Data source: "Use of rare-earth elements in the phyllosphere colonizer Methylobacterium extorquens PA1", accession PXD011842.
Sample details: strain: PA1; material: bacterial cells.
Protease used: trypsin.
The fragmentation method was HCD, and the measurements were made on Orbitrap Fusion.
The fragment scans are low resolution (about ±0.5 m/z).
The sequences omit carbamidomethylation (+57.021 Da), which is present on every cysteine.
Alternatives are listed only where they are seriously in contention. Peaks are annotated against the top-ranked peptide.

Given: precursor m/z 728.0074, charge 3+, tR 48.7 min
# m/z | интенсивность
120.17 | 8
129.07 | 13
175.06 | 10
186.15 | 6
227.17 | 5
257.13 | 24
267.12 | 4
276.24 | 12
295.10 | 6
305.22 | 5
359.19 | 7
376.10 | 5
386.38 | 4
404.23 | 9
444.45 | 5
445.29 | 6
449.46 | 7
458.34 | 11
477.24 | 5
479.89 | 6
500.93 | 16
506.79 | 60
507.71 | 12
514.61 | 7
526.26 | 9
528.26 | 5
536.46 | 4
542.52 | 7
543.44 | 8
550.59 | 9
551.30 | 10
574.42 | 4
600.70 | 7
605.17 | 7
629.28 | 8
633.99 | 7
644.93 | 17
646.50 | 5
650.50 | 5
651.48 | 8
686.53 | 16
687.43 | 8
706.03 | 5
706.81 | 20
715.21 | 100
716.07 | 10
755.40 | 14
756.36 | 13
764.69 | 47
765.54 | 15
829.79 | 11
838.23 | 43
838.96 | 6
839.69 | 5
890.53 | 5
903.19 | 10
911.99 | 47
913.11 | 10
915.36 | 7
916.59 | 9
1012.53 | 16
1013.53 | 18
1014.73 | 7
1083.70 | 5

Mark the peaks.
120.17 imm(F), 175.06 y1, 276.24 b2, 386.38 b3-H2O, 404.23 b3, 458.34 b8(2+) or y7(2+), 506.79 y8(2+), 542.52 y9(2+), 550.59 b10(2+), 755.40 y6, 1012.53 y8, 1083.70 y9

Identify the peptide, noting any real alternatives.
FQKVPEDALAAPCGCYAER (prob. 0.99)

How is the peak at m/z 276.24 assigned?
m/z 276.24 represents b2, namely the first 2 residues (FQ), charge 1+.